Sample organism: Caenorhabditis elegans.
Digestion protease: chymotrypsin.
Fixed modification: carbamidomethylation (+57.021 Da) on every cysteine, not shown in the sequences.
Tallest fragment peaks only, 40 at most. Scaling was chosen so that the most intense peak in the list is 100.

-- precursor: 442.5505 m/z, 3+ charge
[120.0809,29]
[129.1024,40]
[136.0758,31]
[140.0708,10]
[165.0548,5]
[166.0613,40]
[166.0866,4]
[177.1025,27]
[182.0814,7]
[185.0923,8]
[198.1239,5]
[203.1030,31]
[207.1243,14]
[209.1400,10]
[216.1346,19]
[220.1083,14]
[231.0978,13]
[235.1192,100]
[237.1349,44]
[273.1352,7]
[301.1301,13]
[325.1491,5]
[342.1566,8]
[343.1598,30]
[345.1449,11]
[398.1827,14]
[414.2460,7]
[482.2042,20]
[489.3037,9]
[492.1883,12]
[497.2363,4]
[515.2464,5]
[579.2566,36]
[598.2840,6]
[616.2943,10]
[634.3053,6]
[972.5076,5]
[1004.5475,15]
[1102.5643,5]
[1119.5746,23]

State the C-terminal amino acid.
Y = tyrosine.

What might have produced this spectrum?
* TESKSTIPHYY: 0.99

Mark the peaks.
y(4) (579.2566), imm. Y (136.0758), a(2) (203.1030), y(3) (482.2042), internal PHY (398.1827), b(2) (231.0978), y(2) (345.1449), b(6)-H2O (616.2943), y(1) (182.0814), b(6) (634.3053), b(5)-H2O (515.2464)

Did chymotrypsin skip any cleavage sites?
1 in total, after Y10.